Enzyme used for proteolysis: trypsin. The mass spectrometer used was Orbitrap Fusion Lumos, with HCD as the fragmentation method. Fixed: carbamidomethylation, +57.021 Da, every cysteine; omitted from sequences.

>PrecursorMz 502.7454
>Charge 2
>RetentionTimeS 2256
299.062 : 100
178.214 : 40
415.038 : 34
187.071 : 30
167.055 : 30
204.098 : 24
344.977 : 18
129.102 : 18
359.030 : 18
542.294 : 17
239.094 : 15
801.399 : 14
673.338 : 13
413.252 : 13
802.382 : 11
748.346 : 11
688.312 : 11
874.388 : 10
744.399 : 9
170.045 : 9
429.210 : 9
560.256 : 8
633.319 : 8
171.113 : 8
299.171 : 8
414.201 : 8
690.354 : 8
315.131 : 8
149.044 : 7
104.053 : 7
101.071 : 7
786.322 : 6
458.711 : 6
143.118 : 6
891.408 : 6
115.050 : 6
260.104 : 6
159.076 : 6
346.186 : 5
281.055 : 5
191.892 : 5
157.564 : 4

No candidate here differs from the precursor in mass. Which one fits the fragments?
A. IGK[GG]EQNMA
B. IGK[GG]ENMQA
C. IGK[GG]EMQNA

C, peptide IGK[GG]EMQNA.

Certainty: almost certain
Explained peaks: y2 204.098, y7 891.408, b2 171.113, b3 413.252, b4 542.294, b5 673.338, b6 801.399, y2-NH3 187.071, y3-NH3 315.131, y7-NH3 874.388, a2 143.118, internal GK[GG]E 429.210, Q immonium 101.071, M immonium 104.053